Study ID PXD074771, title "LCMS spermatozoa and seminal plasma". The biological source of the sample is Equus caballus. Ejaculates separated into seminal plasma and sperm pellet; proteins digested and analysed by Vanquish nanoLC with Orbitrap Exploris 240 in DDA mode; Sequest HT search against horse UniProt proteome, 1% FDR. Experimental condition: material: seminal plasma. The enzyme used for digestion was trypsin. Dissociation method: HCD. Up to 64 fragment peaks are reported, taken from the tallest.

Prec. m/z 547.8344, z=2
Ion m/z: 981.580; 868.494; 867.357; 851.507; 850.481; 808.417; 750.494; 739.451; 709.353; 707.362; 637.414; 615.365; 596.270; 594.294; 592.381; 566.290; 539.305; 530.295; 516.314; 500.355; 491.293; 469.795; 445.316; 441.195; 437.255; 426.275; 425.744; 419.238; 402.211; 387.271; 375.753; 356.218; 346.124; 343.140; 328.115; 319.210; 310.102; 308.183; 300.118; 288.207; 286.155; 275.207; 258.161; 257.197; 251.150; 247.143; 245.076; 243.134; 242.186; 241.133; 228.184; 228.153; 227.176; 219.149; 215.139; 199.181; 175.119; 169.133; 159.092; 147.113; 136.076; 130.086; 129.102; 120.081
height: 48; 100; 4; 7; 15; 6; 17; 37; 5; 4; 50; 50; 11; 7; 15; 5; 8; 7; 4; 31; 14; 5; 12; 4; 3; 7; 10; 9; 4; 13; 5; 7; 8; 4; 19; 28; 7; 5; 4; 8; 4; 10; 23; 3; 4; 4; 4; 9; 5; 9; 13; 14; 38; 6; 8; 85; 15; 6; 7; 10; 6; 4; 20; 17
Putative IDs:
- ILEFFGLKK - very high
PTMs: none
Calculated monoisotopic mass: 1093.6536 Da
Precursor mass error: +0.6 ppm
Share of listed intensity explained: 50%
Cleavages seen: 7 of 8
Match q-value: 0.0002
Taxon: Equus caballus
Observed mass: 1093.654 Da
Order not shown by the fragments: G6-L7
What each peak is: y1 147.113 | y2 275.207 | y4 445.316 | y5 592.381 | y6 739.451 | y7 868.494 | y8 981.580 | y8(2+) 491.293 | b2 227.176 | b3 356.218 | y1-H2O 129.102 | y1-NH3 130.086 | y2-H2O 257.197 | y7-H2O 850.481 | y7-H2O(2+) 425.744 | a2 199.181 | int. LE-CO 215.139 | int. LK 242.186 | int. LE 243.134 | F immonium 120.081